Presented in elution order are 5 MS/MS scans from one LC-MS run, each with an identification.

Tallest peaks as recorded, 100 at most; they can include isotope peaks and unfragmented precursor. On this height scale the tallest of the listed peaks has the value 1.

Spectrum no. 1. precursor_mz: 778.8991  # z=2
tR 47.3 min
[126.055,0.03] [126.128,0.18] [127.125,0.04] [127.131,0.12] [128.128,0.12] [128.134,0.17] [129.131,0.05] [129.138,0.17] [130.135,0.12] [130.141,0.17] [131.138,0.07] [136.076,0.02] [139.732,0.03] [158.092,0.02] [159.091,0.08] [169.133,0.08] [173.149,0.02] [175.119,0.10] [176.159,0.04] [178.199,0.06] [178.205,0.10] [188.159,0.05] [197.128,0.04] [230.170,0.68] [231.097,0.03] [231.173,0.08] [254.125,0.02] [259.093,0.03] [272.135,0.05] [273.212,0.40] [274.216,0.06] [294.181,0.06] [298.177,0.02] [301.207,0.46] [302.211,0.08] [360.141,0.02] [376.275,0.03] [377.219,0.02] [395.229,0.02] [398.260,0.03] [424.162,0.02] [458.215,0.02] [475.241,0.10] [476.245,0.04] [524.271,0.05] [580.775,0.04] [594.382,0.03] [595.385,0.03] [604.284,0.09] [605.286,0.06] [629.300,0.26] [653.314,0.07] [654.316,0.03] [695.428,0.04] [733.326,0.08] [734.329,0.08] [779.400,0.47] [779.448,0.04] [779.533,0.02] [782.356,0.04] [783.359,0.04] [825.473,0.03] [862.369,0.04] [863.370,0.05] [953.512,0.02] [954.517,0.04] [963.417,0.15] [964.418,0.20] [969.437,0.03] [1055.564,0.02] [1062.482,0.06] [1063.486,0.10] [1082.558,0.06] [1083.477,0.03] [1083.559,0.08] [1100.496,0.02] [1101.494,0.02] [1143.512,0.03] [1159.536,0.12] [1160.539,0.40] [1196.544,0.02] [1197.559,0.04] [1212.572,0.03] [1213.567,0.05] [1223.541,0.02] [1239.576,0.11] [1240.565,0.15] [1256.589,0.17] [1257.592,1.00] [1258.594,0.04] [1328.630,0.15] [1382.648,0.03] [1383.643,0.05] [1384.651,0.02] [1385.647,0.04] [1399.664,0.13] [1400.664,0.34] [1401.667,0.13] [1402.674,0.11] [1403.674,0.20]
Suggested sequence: [+229.1629]-APPVTEEEWNR
Probability: 99%
Calculated mass: 1555.7834 Da | Explained intensity: 48% | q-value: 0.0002
Explained peaks: 230.170 (whole tag) | 301.207 (b1) | 273.212 (a1) | 126.128 (reporter) | 128.134 (reporter) | 1256.589 (y10) | 130.141 (reporter) | 129.138 (reporter) | 963.417 (y7) | 128.128 (reporter) | 127.131 (reporter) | 1159.536 (y9) | 130.135 (reporter) | 475.241 (y3) | 175.119 (y1) | 604.284 (y4) | 733.326 (y5) | 159.091 (immonium W) | 231.173 (whole tag iso1) | 734.329 (y5 iso1) | 302.211 (b1 iso1) | 1083.559 (b8 iso1) | 131.138 (reporter) | 653.314 (internal PPVTEE) | 274.216 (a1 iso1) | 294.181 (internal PPV) | 1062.482 (y8) | 1082.558 (b8) | 605.286 (y4 iso1) | 129.131 (reporter) | 272.135 (y2-NH3) | 524.271 (internal PPVTE) | 476.245 (y3 iso1) | 127.125 (reporter) | 695.428 (b5) | 862.369 (y6) | 654.316 (internal PPVTEE iso1) | 398.260 (b2) | 594.382 (b4) | 395.229 (internal PPVT) | 953.512 (b7) | 360.141 (internal TEE) | 158.092 (y1-NH3) | 458.215 (y3-NH3) | 298.177 (internal PVT)

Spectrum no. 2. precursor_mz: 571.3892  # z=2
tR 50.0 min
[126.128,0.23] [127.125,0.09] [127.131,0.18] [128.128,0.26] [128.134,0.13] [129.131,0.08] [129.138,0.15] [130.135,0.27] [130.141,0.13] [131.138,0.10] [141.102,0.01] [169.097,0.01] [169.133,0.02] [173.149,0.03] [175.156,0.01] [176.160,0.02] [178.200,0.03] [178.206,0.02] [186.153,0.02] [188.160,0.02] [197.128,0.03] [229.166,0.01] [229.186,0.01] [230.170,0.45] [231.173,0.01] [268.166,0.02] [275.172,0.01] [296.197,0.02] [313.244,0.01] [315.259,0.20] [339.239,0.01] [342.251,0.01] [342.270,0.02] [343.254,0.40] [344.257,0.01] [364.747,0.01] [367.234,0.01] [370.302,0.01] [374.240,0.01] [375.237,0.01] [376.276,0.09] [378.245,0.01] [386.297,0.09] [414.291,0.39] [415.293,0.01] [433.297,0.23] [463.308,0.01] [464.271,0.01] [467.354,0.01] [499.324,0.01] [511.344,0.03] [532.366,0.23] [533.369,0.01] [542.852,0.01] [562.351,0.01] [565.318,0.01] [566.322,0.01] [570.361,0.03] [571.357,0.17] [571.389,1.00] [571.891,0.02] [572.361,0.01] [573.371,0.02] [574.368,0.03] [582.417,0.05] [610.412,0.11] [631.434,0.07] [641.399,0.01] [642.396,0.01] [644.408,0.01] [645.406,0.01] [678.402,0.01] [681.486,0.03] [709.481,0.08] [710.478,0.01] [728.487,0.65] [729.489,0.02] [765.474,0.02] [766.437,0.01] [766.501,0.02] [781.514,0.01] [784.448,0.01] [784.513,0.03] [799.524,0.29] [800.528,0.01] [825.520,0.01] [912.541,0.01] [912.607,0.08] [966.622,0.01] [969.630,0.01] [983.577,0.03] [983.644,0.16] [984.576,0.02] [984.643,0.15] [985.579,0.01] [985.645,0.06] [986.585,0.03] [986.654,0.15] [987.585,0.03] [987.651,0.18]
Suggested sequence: [+229.1629]-LAPVVGK[+229.1629]
Probability: 99%
Calculated mass: 1140.7636 Da | Explained intensity: 80% | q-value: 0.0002
Explained peaks: 571.389 (p 2+) | 728.487 (y5) | 230.170 (whole tag) | 343.254 (b1) | 414.291 (b2) | 799.524 (y6) | 130.135 (reporter) | 128.128 (reporter) | 433.297 (y2) | 126.128 (reporter) | 532.366 (y3) | 315.259 (a1) | 127.131 (reporter) | 129.138 (reporter) | 130.141 (reporter) | 128.134 (reporter) | 610.412 (b4) | 131.138 (reporter) | 386.297 (a2) | 376.276 (y1) | 127.125 (reporter) | 129.131 (reporter) | 709.481 (b5) | 631.434 (y4) | 582.417 (a4) | 681.486 (a5) | 511.344 (b3) | 197.128 (internal PV) | 571.891 (p 2+ iso1) | 169.133 (internal PV-CO) | 268.166 (internal APV) | 729.489 (y5 iso1) | 766.501 (b6) | 296.197 (internal PVV) | 231.173 (whole tag iso1) | 710.478 (b5 iso1) | 169.097 (internal AP) | 364.747 (y5 2+) | 800.528 (y6 iso1) | 415.293 (b2 iso1) | 344.257 (b1 iso1) | 141.102 (internal AP-CO) | 533.369 (y3 iso1) | 367.234 (internal APVV)

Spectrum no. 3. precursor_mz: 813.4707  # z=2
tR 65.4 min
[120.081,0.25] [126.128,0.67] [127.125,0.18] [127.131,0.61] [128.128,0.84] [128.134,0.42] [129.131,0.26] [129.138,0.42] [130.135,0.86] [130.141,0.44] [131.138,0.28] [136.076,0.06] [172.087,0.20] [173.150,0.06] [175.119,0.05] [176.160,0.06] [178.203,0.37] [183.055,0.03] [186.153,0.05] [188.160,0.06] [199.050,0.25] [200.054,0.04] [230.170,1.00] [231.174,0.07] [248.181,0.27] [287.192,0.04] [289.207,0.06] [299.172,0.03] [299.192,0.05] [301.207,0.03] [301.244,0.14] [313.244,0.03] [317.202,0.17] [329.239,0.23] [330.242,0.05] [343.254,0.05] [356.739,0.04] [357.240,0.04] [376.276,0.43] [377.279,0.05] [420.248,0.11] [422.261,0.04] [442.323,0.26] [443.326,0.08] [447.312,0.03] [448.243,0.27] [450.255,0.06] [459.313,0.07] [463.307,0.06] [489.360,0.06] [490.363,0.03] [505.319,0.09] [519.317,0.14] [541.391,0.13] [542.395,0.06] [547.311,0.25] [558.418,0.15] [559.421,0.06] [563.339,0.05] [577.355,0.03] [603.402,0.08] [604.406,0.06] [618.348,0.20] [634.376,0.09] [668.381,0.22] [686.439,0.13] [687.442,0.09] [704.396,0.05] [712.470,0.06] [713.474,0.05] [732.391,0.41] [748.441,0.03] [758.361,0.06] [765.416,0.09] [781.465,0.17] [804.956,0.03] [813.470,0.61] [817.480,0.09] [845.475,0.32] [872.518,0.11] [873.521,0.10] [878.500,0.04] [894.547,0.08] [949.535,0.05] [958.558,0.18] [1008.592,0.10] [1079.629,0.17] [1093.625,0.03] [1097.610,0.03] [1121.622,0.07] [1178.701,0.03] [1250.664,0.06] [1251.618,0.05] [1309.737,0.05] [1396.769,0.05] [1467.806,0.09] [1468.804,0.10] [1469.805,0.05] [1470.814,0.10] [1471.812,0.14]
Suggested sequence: [+229.1629]-GYIAMLAVDSK[+229.1629]
Probability: 90%
Calculated mass: 1624.9264 Da | Explained intensity: 50% | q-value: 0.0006
Explained peaks: 230.170 (whole tag) | 130.135 (reporter) | 128.128 (reporter) | 126.128 (reporter) | 127.131 (reporter) | 813.470 (p 2+) | 130.141 (reporter) | 376.276 (y1) | 129.138 (reporter) | 128.134 (reporter) | 131.138 (reporter) | 129.131 (reporter) | 127.125 (reporter) | 634.376 (b4) | 765.416 (b5) | 231.174 (whole tag iso1) | 463.307 (y2) | 136.076 (immonium Y) | 450.255 (b2) | 1250.664 (b10) | 377.279 (y1 iso1) | 949.535 (b7) | 563.339 (b3) | 287.192 (b1) | 422.261 (a2) | 878.500 (b6) | 748.441 (y5) | 804.956 (p-NH3 2+)

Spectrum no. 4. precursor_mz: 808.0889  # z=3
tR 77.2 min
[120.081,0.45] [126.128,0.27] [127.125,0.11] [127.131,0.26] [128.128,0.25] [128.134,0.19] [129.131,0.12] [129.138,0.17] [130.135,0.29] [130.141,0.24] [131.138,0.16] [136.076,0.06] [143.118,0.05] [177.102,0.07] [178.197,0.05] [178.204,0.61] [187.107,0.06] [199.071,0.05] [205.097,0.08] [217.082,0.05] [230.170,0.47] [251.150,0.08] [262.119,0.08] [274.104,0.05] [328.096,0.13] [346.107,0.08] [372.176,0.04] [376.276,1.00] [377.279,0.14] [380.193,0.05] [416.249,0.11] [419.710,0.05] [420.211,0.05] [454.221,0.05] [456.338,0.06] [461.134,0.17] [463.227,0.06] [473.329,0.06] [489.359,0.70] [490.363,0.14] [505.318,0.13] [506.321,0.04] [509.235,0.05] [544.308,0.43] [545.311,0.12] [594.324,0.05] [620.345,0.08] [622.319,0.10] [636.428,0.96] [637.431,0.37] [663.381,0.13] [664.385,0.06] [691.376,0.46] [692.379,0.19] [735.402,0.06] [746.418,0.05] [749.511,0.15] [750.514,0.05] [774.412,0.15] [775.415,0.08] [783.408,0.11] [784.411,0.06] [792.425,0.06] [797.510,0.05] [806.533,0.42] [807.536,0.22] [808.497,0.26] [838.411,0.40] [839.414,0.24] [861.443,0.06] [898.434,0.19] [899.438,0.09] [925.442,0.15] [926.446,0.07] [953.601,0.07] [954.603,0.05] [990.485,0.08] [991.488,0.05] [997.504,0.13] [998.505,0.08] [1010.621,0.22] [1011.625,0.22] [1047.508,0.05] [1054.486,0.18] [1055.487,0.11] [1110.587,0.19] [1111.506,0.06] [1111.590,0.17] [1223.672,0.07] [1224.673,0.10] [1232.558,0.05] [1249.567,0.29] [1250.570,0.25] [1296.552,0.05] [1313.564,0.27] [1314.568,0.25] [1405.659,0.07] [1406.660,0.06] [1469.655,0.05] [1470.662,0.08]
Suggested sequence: [+229.1629]-WQFM[+15.9949]SEGSDVGFGIFLK[+229.1629]
Probability: 99%
Calculated mass: 2421.2444 Da | Explained intensity: 72% | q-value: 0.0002
Explained peaks: 376.276 (y1) | 636.428 (y3) | 489.359 (y2) | 230.170 (whole tag) | 691.376 (b3) | 120.081 (immonium F) | 544.308 (b2) | 838.411 (b4) | 637.431 (y3 iso1) | 1249.567 (b9-CH4SO) | 130.135 (reporter) | 126.128 (reporter) | 1313.564 (b9) | 127.131 (reporter) | 1250.570 (b9-CH4SO iso1) | 1314.568 (b9 iso1) | 128.128 (reporter) | 130.141 (reporter) | 839.414 (b4 iso1) | 1010.621 (y7) | 1011.625 (y7 iso1) | 128.134 (reporter) | 692.379 (b3 iso1) | 1054.486 (b6) | 129.138 (reporter) | 131.138 (reporter) | 749.511 (y4) | 925.442 (b5) | 774.412 (b4-CH4SO) | 377.279 (y1 iso1) | 490.363 (y2 iso1) | 663.381 (a3) | 129.131 (reporter) | 545.311 (b2 iso1) | 1055.487 (b6 iso1) | 416.249 (b1) | 127.125 (reporter) | 990.485 (b6-CH4SO) | 1470.662 (b11 iso1) | 262.119 (internal GFG) | 205.097 (internal GF) | 775.415 (b4-CH4SO iso1) | 177.102 (internal GF-CO) | 953.601 (y6) | 926.446 (b5 iso1) | 1405.659 (b11-CH4SO) | 1406.660 (b11-CH4SO iso1) | 1111.506 (b7) | 861.443 (b5-CH4SO) | 664.385 (a3 iso1) | 217.082 (internal SE) | 1047.508 (b7-CH4SO) | 954.603 (y6 iso1) | 750.514 (y4 iso1) | 991.488 (b6-CH4SO iso1) | 199.071 (internal SE-H2O) | 1469.655 (b11) | 274.104 (internal SEG)

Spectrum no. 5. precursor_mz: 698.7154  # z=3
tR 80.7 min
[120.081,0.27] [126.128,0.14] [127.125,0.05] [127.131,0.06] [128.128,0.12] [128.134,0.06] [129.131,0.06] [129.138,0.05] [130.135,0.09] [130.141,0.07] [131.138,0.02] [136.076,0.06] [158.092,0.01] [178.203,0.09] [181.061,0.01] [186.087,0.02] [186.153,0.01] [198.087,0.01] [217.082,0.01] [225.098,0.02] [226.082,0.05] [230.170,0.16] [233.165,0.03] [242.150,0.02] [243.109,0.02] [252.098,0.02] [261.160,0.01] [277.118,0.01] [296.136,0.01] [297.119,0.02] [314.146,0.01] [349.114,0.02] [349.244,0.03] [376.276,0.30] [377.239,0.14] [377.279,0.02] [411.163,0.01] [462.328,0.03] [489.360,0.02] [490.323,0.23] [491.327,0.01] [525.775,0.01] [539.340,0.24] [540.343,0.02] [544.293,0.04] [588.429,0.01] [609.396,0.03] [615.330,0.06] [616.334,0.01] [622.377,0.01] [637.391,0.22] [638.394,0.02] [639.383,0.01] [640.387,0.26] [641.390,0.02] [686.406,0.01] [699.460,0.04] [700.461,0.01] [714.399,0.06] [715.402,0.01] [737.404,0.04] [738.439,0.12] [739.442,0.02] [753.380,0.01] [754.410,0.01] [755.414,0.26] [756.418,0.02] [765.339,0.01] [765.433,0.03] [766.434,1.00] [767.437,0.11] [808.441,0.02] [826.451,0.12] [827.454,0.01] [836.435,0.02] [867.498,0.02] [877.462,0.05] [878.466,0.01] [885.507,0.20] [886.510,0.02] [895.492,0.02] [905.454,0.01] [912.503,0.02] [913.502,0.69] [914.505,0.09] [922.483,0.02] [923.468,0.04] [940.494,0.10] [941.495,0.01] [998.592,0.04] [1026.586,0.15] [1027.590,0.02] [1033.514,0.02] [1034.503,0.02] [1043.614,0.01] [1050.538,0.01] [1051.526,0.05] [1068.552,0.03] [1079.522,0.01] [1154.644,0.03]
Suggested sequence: [+229.1629]-FIFEFIQNADTYK[+229.1629]
Probability: 99%
Calculated mass: 2093.1239 Da | Explained intensity: 89% | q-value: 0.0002
Explained peaks: 766.434 (b4) | 913.502 (b5) | 376.276 (y1) | 120.081 (immonium F) | 640.387 (y3) | 755.414 (y4) | 539.340 (y2) | 490.323 (b2) | 637.391 (b3) | 885.507 (a5) | 230.170 (whole tag) | 1026.586 (b6) | 126.128 (reporter) | 377.239 (b1) | 738.439 (a4) | 826.451 (y5) | 128.128 (reporter) | 767.437 (b4 iso1) | 940.494 (y6) | 914.505 (b5 iso1) | 130.135 (reporter) | 130.141 (reporter) | 128.134 (reporter) | 127.131 (reporter) | 129.131 (reporter) | 136.076 (immonium Y) | 127.125 (reporter) | 1051.526 (y7-NH3) | 129.138 (reporter) | 923.468 (y6-NH3) | 737.404 (y4-H2O) | 998.592 (a6) | 349.244 (a1) | 1154.644 (b7) | 462.328 (a2) | 609.396 (a3) | 1068.552 (y7) | 233.165 (internal IF-CO) | 243.109 (internal QN) | 895.492 (b5-H2O) | 756.418 (y4 iso1) | 1027.590 (b6 iso1) | 131.138 (reporter) | 242.150 (internal IQ) | 922.483 (y6-H2O) | 886.510 (a5 iso1) | 186.087 (internal NA) | 638.394 (b3 iso1) | 641.390 (y3 iso1) | 808.441 (y5-H2O) | 739.442 (a4 iso1) | 540.343 (y2 iso1) | 377.279 (y1 iso1) | 277.118 (internal FE) | 491.327 (b2 iso1) | 622.377 (y3-H2O) | 217.082 (internal DT) | 525.775 (y7-H2O 2+) | 158.092 (internal NA-CO) | 941.495 (y6 iso1) | 261.160 (internal IF) | 1050.538 (y7-H2O) | 314.146 (internal QNA) | 827.454 (y5 iso1)

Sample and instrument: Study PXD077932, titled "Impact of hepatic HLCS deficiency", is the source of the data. The specimen is from Mus musculus. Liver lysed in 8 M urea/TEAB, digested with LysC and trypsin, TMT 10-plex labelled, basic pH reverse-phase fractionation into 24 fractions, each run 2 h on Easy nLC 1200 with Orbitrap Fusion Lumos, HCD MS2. Recorded for this sample: run type: fraction series; material: liver; genotype: Hlcs floxed; time: 24 h fasted; tmt mix: eGFP-injected control and iCre-injected Hlcs liver knockout; fraction: 12. The sample was digested using trypsin. Mass spectrometer Orbitrap Fusion Lumos, fragmentation HCD.